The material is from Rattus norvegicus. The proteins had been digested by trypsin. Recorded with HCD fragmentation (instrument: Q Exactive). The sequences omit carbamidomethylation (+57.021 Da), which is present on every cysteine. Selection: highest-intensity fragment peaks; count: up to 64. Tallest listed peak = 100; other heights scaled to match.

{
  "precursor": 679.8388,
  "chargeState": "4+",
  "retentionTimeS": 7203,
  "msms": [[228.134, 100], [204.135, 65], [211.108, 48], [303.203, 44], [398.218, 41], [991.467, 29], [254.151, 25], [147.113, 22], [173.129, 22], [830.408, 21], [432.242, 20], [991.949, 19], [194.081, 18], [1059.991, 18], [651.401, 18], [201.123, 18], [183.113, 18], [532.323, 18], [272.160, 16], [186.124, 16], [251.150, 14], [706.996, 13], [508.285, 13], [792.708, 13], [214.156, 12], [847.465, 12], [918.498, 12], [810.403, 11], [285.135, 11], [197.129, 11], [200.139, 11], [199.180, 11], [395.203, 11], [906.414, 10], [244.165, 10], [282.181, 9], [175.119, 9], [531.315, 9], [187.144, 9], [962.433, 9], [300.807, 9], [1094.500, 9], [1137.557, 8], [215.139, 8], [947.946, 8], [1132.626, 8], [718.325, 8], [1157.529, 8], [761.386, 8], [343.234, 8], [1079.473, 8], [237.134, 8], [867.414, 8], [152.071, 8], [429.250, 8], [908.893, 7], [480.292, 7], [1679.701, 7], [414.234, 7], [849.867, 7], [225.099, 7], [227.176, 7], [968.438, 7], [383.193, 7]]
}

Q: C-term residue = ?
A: K (lysine).

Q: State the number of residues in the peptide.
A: Length: 24 residues.

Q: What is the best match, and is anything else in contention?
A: VQISAVHSEEDIDRCVEAFVEVGK
Confidence in the match: 0.99

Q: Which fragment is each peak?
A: b2 228.134; y2 204.135; b2-NH3 211.108; y3 303.203; y17^2 991.467; int ISA-H2O 254.151; y1 147.113; int IS-CO 173.129; y22^3 830.408; y4 432.242; y18^2 1059.991; int IS 201.123; int IS-H2O 183.113; int ISA 272.160; y2-H2O 186.124; y18^3 706.996; y21^3 792.708; a2 200.139; int SAVH 395.203; y5 531.315; y10 1137.557; y16^2 947.946; y13^2 761.386; int VH 237.134; y4-H2O 414.234; int HS 225.099

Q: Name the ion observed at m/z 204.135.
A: You are looking at y2 at m/z 204.135, which corresponds to the last 2 residues (GK), charge 1+.